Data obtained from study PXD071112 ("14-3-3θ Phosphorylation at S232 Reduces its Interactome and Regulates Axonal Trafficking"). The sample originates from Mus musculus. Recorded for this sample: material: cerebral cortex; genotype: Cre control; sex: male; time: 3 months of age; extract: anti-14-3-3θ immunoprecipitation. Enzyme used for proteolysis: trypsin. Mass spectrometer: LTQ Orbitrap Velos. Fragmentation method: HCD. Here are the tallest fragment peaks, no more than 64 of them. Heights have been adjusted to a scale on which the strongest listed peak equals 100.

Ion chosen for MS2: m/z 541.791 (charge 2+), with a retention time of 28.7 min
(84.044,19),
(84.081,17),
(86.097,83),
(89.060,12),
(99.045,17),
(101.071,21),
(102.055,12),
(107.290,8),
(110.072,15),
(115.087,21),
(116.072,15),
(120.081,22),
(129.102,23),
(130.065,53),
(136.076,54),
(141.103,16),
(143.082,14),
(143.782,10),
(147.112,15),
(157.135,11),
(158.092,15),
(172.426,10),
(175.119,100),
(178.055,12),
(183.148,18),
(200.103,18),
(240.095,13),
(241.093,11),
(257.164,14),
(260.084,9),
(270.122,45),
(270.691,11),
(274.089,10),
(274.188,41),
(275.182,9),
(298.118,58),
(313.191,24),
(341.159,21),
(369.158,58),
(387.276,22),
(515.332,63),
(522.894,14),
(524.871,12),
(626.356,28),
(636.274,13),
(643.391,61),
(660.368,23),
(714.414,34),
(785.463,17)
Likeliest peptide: (pyro)-QWAAQQLVR
Chance of being right: 0.99
Modifications: cyclisation to pyroglutamate on the N-terminus
Calculated mass: 1081.5669 Da
Backbone bonds with an ion: 7 of 8
Protein match: HECT-type E3 ubiquitin transferase (Herc1, E9PZP8)
Position in protein: 3383-3391
Taxon: Mus musculus
Observed mass: 1081.567 Da
Peak assignments:
y1: 175.119
y2: 274.188
y3: 387.276
y4: 515.332
y5: 643.391
y6: 714.414
y7: 785.463
b2: 298.118
b3: 369.158
y1-NH3: 158.092
y2-NH3: 257.164
y5-NH3: 626.356
a1: 84.044
a2: 270.122
a3: 341.159
int. AA-CO: 115.087
int. AA: 143.082
int. AQ: 200.103
Imm-L/I: 86.097
Imm-Q: 101.071